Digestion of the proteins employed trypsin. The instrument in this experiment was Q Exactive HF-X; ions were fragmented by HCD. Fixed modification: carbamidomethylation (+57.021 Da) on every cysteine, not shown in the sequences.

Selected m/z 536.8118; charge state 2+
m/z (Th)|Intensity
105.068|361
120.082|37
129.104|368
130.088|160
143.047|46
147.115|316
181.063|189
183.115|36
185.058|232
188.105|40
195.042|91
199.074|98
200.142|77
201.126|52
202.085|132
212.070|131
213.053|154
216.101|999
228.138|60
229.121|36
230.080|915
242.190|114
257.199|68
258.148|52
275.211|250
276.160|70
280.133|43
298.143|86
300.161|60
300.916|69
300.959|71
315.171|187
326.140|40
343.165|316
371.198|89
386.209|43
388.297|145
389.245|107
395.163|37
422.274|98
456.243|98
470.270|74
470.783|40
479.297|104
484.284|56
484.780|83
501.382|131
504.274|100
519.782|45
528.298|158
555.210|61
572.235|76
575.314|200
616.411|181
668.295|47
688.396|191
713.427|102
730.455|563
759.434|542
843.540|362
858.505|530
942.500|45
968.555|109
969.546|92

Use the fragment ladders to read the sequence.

Neutral mass 1071.609 Da (precursor m/z 536.8118, 2+).

Starting from water plus a proton (19.018), the y series reads from the C-terminus:
y1 147.115: +128.097 = K
y2 275.211: +128.096 = K
y3 388.297: +113.086 = L/I
y4 501.382: +113.085 = L/I
y5 616.411: +115.029 = D
y6 730.455: +114.044 = N
y7 843.540: +113.085 = L/I
Gap between the last y ion and the whole peptide (MH+): 229.08 = maybe D + N; order not shown

b series, read from the N-terminus, beginning at a proton (1.007):
b2 230.080: +229.073 = maybe D + N; order not shown
b3 343.165: +113.085 = L/I
b5 572.235: +229.070 = maybe D + N; order not shown

What the steps support is <gap 229.073>LNDLLKK; they leave the rest open. Read L as L or I.

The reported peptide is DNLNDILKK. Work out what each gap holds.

229.073: DN, 229.070 by calculation
Whole peptide: calculated 1071.592 Da, measured 1071.609.

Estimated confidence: almost certain
Peak annotations: 129.104 y1-H2O | 130.088 y1-NH3 | 147.115 y1 | 200.142 internal-NL-CO | 201.126 internal-DI-CO | 202.085 a2 | 212.070 b2-H2O | 213.053 b2-NH3 | 228.138 internal-NL | 229.121 internal-DI | 230.080 b2 | 242.190 internal-LK | 257.199 y2-H2O | 275.211 y2 | 315.171 a3 | 326.140 b3-NH3 | 343.165 b3 | 388.297 y3 | 422.274 y7^2+ | 470.783 y8-NH3^2+ | 479.297 y8^2+ | 501.382 y4 | 528.298 precursor-NH3^2+ | 555.210 b5-NH3 | 572.235 b5 | 616.411 y5 | 668.295 b6-NH3 | 713.427 y6-NH3 | 730.455 y6 | 843.540 y7